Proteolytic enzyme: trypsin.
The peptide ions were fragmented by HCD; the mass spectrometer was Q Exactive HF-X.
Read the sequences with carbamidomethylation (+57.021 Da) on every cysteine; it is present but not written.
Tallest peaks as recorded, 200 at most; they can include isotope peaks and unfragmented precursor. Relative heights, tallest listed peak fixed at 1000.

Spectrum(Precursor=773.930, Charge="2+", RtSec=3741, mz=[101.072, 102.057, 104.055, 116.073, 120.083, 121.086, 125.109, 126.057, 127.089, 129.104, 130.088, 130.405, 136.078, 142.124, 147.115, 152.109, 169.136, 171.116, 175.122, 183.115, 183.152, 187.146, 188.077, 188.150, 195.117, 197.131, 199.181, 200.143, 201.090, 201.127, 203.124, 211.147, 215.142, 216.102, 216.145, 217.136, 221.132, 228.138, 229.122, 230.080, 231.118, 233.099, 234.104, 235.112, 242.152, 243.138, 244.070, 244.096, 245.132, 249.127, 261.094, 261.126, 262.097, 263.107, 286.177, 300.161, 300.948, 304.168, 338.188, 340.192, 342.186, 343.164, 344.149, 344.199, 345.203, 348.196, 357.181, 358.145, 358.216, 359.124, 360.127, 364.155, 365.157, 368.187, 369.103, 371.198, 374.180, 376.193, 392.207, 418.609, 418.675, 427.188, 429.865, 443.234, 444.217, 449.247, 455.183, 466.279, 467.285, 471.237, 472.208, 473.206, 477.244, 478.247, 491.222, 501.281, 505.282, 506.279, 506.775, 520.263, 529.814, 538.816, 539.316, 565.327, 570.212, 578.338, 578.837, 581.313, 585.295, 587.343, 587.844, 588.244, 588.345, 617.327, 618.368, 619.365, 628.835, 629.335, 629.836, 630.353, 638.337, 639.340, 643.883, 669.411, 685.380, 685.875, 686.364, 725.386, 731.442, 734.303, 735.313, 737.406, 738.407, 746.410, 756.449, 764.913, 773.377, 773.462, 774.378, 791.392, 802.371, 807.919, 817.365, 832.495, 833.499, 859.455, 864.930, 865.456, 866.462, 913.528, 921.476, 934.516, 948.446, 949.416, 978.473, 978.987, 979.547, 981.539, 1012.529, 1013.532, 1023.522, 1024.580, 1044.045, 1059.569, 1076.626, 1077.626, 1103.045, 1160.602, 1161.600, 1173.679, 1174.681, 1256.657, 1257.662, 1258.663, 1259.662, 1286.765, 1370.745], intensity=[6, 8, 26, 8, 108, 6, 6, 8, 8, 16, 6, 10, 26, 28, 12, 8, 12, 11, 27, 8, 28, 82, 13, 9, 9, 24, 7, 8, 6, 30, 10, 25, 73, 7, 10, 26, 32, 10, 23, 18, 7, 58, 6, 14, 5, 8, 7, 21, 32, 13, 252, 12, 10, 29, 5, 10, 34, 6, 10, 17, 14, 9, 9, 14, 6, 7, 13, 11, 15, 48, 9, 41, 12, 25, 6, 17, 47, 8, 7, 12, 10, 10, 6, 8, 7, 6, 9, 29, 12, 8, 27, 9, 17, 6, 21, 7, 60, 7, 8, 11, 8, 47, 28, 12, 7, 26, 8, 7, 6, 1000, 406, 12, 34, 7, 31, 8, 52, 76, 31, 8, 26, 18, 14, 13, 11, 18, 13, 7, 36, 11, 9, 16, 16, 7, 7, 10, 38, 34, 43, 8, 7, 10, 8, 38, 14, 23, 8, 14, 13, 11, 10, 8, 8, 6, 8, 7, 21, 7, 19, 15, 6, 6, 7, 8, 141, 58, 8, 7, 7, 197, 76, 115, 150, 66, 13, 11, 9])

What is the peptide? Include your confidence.
MELPPFTLIGATTR
P(correct): 99%
Not ruled out: none found

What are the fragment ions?
175.122  y_1 +R
505.282  y_5
618.368  y_6 +I
832.495  y_8 +TL
1076.626  y_10 +PF
538.816  y_10++
1173.679  y_11 +P
587.343  y_11++
1286.765  y_12 +L
643.883  y_12++
261.094  b_2 +ME
374.180  b_3 +L
471.237  b_4 +P
529.814  y_10-H2O++
578.338  y_11-H2O++
233.099  a_2
171.116  IG internal
183.152  LP-CO internal
195.117  PP internal
211.147  LP internal
217.136  PF-CO internal
221.132  FT-CO internal
231.118  FT-H2O internal
242.152  IGA internal
243.138  EL internal
245.132  PF internal
249.127  FT internal
340.192  ELP internal
342.186  PPF internal
443.234  PPFT internal
669.411  PPFTLI internal
102.057  immonium E
104.055  immonium M
120.083  immonium F
121.086  immonium F 13C
234.104  a_2 13C
262.097  b_2 13C
539.316  y_10++ 13C
578.837  y_11-H2O++ 13C
587.844  y_11++ 13C
588.345  y_11++ 13C2
833.499  y_8 13C
1077.626  y_10 13C
1174.681  y_11 13C
Probable second peptide in the scan: ITFDLDNEIPFFQVGDKYR, charge 3, m/z 773.07; its peaks: b_2 215.142, y_2 338.188, b_4 477.244, y_4 581.313, y_5 638.337, y_6 737.406, b_8 948.446, y_8 1012.529, y_10 1256.657